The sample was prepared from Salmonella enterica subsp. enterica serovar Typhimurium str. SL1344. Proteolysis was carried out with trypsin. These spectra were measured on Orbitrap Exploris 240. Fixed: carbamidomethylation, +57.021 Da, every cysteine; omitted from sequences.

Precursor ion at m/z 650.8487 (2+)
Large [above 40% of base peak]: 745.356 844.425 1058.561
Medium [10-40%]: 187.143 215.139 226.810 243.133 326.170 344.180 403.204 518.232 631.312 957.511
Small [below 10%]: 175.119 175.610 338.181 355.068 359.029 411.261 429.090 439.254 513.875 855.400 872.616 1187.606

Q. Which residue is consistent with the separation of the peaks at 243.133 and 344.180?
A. The spacing comes out at 101.047. That corresponds to threonine (T), residue mass 101.048.

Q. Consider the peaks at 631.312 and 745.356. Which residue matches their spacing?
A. Measured gap 114.044 versus residue mass 114.043: a match to asparagine (N).

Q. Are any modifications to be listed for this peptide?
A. None to report.

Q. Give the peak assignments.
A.
* 175.119 = y1
* 403.204 = y3
* 518.232 = y4
* 631.312 = y5
* 745.356 = y6
* 844.425 = y7
* 957.511 = y8
* 1058.561 = y9
* 1187.606 = y10
* 243.133 = b2
* 344.180 = b3
* 326.170 = b3-H2O
* 439.254 = b4-H2O
* 215.139 = a2

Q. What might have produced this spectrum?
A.
1. LETIVNLDNNR (confidence 0.99)

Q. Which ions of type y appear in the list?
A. y1, y3, y4, y5, y6, y7, y8, y9 and y10.